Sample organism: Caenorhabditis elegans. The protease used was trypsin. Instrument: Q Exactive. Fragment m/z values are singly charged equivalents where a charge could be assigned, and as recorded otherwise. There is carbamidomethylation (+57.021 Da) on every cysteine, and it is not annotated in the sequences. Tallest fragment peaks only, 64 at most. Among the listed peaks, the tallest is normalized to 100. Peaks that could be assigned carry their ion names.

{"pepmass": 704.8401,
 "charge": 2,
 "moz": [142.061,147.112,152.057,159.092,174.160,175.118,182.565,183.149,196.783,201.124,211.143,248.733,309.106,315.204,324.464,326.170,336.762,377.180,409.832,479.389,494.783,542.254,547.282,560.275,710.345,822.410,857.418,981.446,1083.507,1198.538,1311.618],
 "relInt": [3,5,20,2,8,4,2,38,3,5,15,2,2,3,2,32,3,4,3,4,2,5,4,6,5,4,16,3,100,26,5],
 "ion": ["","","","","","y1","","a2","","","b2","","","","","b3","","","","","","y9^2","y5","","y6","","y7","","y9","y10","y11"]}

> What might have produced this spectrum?
PLDPEFYTEAAR (99%)

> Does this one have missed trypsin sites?
Count: 0.

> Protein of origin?
Serine/threonine-protein phosphatase Pgam5, mitochondrial (pgam-5, Q09422), residues 187 to 198.